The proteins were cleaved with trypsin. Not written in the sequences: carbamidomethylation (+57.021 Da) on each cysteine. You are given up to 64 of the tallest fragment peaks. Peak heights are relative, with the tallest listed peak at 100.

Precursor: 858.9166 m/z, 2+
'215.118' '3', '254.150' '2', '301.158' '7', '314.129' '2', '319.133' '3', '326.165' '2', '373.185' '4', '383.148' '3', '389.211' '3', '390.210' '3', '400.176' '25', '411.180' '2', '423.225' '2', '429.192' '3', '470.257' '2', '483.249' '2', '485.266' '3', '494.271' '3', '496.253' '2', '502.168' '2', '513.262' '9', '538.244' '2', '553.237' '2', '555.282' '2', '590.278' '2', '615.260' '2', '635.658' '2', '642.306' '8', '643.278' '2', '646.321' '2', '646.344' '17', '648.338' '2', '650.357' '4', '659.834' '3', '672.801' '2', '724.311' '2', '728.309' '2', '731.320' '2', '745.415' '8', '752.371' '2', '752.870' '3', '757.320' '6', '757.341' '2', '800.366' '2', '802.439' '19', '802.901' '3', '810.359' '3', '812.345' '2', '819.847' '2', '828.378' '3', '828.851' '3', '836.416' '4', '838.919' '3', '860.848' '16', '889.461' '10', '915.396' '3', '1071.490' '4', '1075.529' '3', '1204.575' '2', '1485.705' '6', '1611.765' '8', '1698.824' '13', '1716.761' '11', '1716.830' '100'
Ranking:
  NVGEIEDASGVGTVGNAK, probability 99%
Modifications: none
Chemical formula: C70H117N21O29
Calculated mass: 1715.8326 Da
Precursor error: -8.1 ppm
Bond coverage: 10 of 17
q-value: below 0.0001
Observed mass: 1715.819 Da
Marked peaks: [(383.148, "b4-NH3+"), (389.211, "y4+"), (400.176, "b4+"), (429.192, "internal GEIE"), (485.266, "a5+"), (513.262, "b5+"), (642.306, "b6+"), (646.344, "y7+"), (745.415, "y8+"), (752.371, "y16++"), (752.870, "y16++ isotope"), (757.341, "b7+"), (802.439, "y9+"), (810.359, "b8-H2O+"), (828.378, "b8+"), (889.461, "y10+"), (915.396, "b9+"), (1071.490, "b11+"), (1075.529, "y12+"), (1204.575, "y13+"), (1485.705, "y16-H2O+"), (1716.830, "parent+")]